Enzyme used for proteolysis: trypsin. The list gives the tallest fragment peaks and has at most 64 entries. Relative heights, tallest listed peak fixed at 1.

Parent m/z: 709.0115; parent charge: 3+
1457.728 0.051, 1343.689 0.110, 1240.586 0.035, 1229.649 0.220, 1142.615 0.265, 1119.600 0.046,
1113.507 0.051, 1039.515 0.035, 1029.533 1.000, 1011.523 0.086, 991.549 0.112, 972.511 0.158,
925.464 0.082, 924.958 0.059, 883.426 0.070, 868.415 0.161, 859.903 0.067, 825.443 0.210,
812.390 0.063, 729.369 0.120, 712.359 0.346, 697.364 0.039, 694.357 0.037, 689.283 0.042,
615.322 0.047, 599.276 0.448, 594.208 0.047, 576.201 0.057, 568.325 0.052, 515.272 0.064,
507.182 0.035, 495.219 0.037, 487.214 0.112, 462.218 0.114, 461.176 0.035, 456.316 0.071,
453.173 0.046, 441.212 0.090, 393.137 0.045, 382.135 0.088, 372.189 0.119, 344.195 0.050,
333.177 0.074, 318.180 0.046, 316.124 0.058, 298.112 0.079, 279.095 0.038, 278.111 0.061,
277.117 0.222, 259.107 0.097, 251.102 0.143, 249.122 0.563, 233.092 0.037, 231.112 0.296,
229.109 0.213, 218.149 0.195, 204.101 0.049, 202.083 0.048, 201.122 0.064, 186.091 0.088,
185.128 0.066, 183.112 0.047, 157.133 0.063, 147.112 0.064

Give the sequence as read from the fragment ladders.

The precursor ion at m/z 709.0115 carries charge 3+, so its neutral mass is 2124.013 Da.

y-ion series, C-terminus onward, starting at 19.018 (water plus a proton):
y1 147.112: +128.094 = K
y2 218.149: +71.037 = A
y3 333.177: +115.028 = D
y4 462.218: +129.041 = E
y5 599.276: +137.058 = H
y6 712.359: +113.083 = L/I
y7 825.443: +113.084 = L/I
y8 972.511: +147.068 = F
y9 1029.533: +57.022 = G
y10 1142.615: +113.082 = L/I
y11 1229.649: +87.034 = S
y12 1343.689: +114.040 = N
y13 1457.728: +114.039 = N
Remainder from the last y ion to MH+: 667.29 = a gap of unknown composition

So far the sequence reads [667.29]NNSLGFLLHEDAK, with masses in place of the unread parts. L is written for L/I.

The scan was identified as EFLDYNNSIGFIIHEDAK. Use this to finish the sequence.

667.29 Da is EFLDY, whose residues add up to 667.285.
Peptide mass: 2124.016 Da (calculated).

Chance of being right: 99%
Matched peaks: 147.112 is y1, 218.149 is y2, 333.177 is y3, 462.218 is y4, 599.276 is y5, 712.359 is y6, 825.443 is y7, 972.511 is y8, 1029.533 is y9, 515.272 is y9^2, 1142.615 is y10, 1229.649 is y11, 615.322 is y11^2, 1343.689 is y12, 1457.728 is y13, 729.369 is y13^2, 868.415 is y15^2, 924.958 is y16^2, 277.117 is b2, 201.122 is y2-17, 1011.523 is y9-18, 859.903 is y15-17^2, 259.107 is b2-18, 372.189 is b3-18, 487.214 is b4-18, 249.122 is a2, 202.083 is int. NS, 251.102 is int. DY-28, 278.111 is int. YN, 279.095 is int. DY, 298.112 is int. NNS-18, 316.124 is int. NNS, 318.180 is int. IGF, 382.135 is int. HED, 393.137 is int. DYN, 453.173 is int. HEDA, 495.219 is int. IHED, 507.182 is int. DYNN, 925.464 is y16^2 iso1